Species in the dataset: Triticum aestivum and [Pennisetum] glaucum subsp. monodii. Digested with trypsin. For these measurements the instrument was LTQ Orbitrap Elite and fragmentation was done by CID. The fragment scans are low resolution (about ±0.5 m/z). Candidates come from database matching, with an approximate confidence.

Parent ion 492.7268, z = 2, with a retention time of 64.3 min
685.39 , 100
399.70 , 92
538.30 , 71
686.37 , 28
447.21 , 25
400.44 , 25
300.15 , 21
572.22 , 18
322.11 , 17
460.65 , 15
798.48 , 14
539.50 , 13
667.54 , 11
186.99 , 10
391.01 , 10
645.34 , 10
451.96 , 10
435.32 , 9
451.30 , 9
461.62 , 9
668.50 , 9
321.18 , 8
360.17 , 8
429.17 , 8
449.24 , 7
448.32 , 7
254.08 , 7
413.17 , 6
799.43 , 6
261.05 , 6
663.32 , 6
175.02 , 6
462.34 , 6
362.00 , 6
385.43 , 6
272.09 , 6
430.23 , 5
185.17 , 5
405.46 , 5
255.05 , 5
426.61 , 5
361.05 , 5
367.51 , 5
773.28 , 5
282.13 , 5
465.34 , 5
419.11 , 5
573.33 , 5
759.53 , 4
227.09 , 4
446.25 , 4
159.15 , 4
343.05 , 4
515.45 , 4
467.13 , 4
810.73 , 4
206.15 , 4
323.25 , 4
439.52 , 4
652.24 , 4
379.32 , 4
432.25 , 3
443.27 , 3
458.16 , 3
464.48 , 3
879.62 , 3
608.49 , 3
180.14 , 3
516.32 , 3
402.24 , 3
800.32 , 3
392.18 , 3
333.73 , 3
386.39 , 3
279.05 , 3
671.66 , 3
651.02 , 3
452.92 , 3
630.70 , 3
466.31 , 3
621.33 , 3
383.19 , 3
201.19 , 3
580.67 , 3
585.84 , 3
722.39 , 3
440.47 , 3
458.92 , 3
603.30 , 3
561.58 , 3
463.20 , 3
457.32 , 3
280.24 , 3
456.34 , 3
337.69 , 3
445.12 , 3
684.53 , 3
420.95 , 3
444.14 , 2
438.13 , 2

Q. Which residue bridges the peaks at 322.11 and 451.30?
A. With a residue mass of 129.04, glutamate (E) matches the gap of 129.19.

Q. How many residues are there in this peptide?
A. Peptide length = 8 residues.

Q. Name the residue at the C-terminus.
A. Residue: arginine (R).

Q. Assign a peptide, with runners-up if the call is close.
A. DAIM(ox)SEFR (0.99)

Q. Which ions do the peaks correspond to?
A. 322.11 -> y2 +FR, 451.30 -> y3 +E, 538.30 -> y4 +S, 685.39 -> y5 +M(ox), 798.48 -> y6 +I, 399.70 -> y6++, 435.32 -> y7++ +A, 186.99 -> b2 +DA, 300.15 -> b3 +I, 447.21 -> b4 +M(ox), 663.32 -> b6 +SE, 282.13 -> b3-H2O, 429.17 -> b4-H2O, 645.34 -> b6-H2O, 159.15 -> a2, 448.32 -> b4 iso1, 686.37 -> y5 iso1, 799.43 -> y6 iso1

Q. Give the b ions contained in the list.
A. b2, b3, b4 and b6.